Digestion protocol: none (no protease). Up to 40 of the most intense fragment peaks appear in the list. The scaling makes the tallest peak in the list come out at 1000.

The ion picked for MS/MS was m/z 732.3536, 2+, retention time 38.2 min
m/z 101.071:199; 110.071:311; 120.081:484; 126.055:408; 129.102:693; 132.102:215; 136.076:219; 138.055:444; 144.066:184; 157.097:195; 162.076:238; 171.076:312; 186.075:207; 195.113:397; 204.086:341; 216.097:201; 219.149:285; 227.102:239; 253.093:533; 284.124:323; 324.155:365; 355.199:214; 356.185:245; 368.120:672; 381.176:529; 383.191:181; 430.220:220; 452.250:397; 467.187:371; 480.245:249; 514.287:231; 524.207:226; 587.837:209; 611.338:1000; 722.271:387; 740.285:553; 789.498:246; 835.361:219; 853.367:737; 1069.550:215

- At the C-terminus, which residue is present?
  Leucine or isoleucine, symbol L/I.

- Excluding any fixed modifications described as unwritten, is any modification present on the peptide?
  The answer is no.

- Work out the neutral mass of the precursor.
  In daltons, 1462.693, from (m/z − 1.00728) × 2.

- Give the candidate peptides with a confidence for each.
  DHDVGSELPPEGVL
Probability correct: 0.99
Lower-ranked matches: nothing close

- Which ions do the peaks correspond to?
  110.071 is Imm-H, 132.102 is y1, 253.093 is b2, 284.124 is internal-PEG, 324.155 is internal-PPE, 368.120 is b3, 381.176 is internal-PPEG, 383.191 is internal-PEGV, 467.187 is b4, 480.245 is internal-PPEGV, 514.287 is y5, 524.207 is b5, 611.338 is y6, 722.271 is b7-H2O, 740.285 is b7, 835.361 is b8-H2O, 853.367 is b8

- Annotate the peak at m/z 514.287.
  Identity of m/z 514.287: y5 - the last 5 residues (PEGVL), charge 1+.

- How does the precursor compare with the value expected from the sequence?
  Calculation gives m/z 732.3543, hence an error of -0.9 ppm.

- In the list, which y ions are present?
  y1, y5 and y6.